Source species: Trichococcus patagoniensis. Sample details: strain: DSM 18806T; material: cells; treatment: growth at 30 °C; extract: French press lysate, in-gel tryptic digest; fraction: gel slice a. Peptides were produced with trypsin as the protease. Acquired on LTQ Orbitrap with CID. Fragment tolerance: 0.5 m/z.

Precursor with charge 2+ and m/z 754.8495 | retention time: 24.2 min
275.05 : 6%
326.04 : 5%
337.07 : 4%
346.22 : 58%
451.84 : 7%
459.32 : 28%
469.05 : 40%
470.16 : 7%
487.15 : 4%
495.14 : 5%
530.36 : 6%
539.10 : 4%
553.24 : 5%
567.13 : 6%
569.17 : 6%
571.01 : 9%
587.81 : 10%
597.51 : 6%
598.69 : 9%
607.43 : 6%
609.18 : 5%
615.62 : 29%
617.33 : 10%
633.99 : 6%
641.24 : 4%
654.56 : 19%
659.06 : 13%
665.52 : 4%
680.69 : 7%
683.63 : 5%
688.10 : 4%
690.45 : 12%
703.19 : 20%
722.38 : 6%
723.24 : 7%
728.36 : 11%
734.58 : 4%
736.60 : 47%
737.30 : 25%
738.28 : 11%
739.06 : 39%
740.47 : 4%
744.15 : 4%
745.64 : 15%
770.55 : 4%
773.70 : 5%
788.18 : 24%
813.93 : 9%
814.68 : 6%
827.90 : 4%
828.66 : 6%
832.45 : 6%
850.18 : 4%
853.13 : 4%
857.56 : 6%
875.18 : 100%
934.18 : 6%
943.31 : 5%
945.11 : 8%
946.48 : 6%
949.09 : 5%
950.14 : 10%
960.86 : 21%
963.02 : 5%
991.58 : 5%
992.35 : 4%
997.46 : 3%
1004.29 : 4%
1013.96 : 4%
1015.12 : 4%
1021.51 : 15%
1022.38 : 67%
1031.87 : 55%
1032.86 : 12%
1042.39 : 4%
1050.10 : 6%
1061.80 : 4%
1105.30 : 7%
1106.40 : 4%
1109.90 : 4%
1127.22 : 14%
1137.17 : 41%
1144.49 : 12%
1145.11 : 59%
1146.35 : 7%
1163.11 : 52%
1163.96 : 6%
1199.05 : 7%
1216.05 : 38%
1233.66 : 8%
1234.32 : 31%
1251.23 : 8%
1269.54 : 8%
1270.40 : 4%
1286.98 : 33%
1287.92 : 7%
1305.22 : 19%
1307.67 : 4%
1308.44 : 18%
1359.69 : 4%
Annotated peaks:
ion	m/z
y3	275.05
y4	346.22
y5	459.32
y7	659.06
y8	788.18
y9	875.18
y10	1022.38
y11	1137.17
y12	1251.23
y13	1308.44
y13++	654.56
y14++	690.45
b5	487.15
b6	633.99
b8	850.18
b10	1050.10
b11	1163.11
b12	1234.32
b13	1305.22
y7-H2O	641.24
y10-H2O	1004.29
b5-H2O	469.05
b7-H2O	703.19
precursor-H2O++	745.64
b5-H2O isotope	470.16
b11 isotope	1163.96
Sequence: EAGNDFSEEAIAAGK
Confidence: secure, 99%
Monoisotopic mass: 1507.6791 Da
From protein: Peptide chain release factor 3 (prfC, A0A2T5IQZ9)
Measured neutral mass: 1507.684 Da
Order taken from the database: E9-A10, G14-K15